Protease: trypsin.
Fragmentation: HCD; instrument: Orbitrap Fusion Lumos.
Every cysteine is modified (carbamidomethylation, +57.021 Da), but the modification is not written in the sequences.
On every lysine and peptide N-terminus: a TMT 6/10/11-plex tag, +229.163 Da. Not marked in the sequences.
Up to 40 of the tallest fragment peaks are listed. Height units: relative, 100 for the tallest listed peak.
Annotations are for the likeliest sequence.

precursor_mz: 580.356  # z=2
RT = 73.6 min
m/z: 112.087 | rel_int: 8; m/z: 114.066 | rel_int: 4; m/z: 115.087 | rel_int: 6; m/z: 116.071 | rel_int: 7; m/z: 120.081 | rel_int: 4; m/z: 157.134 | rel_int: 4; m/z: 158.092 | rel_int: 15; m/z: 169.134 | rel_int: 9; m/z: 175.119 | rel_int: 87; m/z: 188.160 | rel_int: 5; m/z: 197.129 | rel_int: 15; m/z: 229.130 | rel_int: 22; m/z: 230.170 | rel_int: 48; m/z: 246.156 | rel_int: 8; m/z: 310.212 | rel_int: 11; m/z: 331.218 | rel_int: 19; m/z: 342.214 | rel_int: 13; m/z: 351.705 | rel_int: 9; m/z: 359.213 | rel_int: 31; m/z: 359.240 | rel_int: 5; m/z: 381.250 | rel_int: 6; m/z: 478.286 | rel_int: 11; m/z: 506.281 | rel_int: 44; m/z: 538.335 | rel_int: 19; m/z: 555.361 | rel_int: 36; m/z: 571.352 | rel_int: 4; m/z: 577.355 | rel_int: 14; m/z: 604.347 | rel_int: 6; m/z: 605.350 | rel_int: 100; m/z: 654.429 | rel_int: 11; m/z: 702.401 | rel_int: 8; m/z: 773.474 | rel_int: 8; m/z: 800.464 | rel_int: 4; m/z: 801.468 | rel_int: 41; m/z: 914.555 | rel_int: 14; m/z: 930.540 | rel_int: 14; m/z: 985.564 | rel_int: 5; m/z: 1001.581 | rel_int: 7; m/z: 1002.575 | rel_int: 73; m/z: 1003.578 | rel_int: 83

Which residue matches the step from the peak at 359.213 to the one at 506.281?
gap=147.068; residue=phenylalanine (F); residue mass=147.068

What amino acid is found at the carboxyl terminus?
It is arginine (R).

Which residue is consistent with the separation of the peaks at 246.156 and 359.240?
Spacing 113.084 -> leucine or isoleucine (L/I), residue mass 113.084.

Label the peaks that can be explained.
- 112.087: imm(R-17)
- 120.081: imm(F)
- 158.092: y1-17
- 169.134: int. VP-28
- 175.119: y1
- 197.129: int. VP
- 229.130: y2-17
- 230.170: tag ion
- 246.156: y2
- 310.212: int. PVL
- 331.218: a1
- 342.214: y3-17
- 359.213: b1
- 359.240: y3
- 381.250: int. PVLA
- 478.286: a2
- 506.281: b2
- 538.335: y5-17
- 555.361: y5
- 571.352: parent-18^2
- 577.355: a3
- 605.350: b3
- 654.429: y6
- 702.401: b4
- 773.474: a5
- 801.468: b5
- 914.555: b6

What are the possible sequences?
1. EFVPVLAR (99%)

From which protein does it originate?
2-dehydro-3-deoxyphosphooctonate aldolase (kdsA, Q31KV0), residues 221 to 228; the same sequence is also encoded elsewhere (other genes: 1).

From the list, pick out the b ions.
b1, b2, b3, b4, b5 and b6.